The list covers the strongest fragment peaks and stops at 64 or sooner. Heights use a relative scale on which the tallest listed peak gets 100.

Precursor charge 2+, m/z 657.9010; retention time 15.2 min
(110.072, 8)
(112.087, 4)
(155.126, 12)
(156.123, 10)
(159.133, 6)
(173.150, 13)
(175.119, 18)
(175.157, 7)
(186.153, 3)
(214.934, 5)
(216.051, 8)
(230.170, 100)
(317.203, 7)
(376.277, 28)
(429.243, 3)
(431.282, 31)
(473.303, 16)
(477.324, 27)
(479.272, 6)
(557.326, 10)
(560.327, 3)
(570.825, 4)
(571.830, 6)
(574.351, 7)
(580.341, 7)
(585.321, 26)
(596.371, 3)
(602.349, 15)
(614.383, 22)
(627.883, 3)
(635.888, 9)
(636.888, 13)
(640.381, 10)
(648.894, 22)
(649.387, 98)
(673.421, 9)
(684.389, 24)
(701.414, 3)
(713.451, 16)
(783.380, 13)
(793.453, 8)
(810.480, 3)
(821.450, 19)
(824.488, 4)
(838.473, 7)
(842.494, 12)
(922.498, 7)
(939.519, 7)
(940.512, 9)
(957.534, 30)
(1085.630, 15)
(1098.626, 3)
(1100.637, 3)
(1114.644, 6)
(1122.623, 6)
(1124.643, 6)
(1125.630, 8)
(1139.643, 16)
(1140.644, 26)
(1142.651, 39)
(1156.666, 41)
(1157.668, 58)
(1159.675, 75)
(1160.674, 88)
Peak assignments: y1 +K(tmt) = 376.28 | y2 +T = 477.32 | y3 +H = 614.38 | y4 +V = 713.45 | y5 +E = 842.49 | b1 +(tmt)-S = 317.20 | b2 +R = 473.30 | b3 +E = 602.35 | b4 +V = 701.41 | b5 +H = 838.47 | b6 +T = 939.52 | y3-H2O = 596.37 | y5-H2O = 824.49 | b3-NH3 = 585.32 | b4-NH3 = 684.39 | b5-NH3 = 821.45 | b6-NH3 = 922.50 | a3 = 574.35 | a4 = 673.42 | a5 = 810.48 | parent-H2O(2+) = 648.89 | parent-NH3(2+) = 649.39 | immonium H = 110.07 | immonium R-NH3 = 112.09 | tag ion = 230.17
Best candidate: (tmt)-SREVHTK(tmt) [99%]
Modifications: a TMT 6/10/11-plex tag on the N-terminus and a TMT 6/10/11-plex tag on K7
Elemental formula: C51[13C]8H101N15[15N]2O16
Error: +4.0 ppm
Explained intensity: 44%
Bond coverage: 6 of 6

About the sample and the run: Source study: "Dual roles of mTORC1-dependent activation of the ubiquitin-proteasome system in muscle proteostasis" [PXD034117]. The biological source of the sample is Mus musculus. Recorded for this sample: material: skeletal muscle. The digestion used trypsin. Recorded on Q Exactive HF.